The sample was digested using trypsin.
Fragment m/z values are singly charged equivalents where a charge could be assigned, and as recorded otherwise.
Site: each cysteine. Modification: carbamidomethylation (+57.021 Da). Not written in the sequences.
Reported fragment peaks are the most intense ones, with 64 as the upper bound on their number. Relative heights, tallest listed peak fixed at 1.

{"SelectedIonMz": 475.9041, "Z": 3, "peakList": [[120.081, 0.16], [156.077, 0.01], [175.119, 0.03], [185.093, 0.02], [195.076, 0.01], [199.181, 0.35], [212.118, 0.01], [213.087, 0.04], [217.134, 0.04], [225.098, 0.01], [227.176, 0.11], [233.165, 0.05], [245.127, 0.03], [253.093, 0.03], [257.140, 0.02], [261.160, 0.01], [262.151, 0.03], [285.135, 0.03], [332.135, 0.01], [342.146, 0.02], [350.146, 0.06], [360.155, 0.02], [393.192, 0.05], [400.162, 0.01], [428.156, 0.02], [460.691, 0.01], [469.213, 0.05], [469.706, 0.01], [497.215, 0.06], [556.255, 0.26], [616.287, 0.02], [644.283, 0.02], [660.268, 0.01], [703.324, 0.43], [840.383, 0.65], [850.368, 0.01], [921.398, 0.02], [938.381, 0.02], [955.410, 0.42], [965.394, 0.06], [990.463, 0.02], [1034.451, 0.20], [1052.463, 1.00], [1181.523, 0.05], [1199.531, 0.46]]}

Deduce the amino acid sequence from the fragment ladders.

The precursor ion (m/z 475.9041, charge 3+) has a neutral mass of 1424.690 Da.

y ladder, read from the C-terminal end, beginning with water plus a proton (19.018):
y1 175.119: +156.101 = R
y2 262.151: +87.032 = S
y3 393.192: +131.041 = M
y4 556.255: +163.063 = Y
y5 703.324: +147.069 = F
y6 840.383: +137.059 = H
y7 955.410: +115.027 = D
y8 1052.463: +97.053 = P
y9 1199.531: +147.068 = F
Beyond the last y ion, up to the whole peptide (MH+): 226.17 = a mass that would fit L/I + L/I

From these steps alone: <gap 226.17>FPDHFYMSR.

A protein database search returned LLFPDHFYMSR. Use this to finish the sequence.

- LL: calculated 226.168, observed 226.17
The whole peptide comes to 1424.691 Da, against 1424.690 measured.

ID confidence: almost certain, 99%
Identified fragments:
175.119 → y1+
262.151 → y2+
393.192 → y3+
556.255 → y4+
703.324 → y5+
840.383 → y6+
955.410 → y7+
1052.463 → y8+
1199.531 → y9+
227.176 → b2+
245.127 → y2-NH3+
938.381 → y7-NH3+
1034.451 → y8-H2O+
1181.523 → y9-H2O+
199.181 → a2+
185.093 → int(PD-CO)
213.087 → int(PD)
225.098 → int(DH-CO)
233.165 → int(LF-CO)
253.093 → int(DH)
257.140 → int(HF-CO)
261.160 → int(LF)
285.135 → int(HF)
350.146 → int(PDH)
360.155 → int(FPD)
400.162 → int(DHF)
497.215 → int(FPDH)
120.081 → immonium F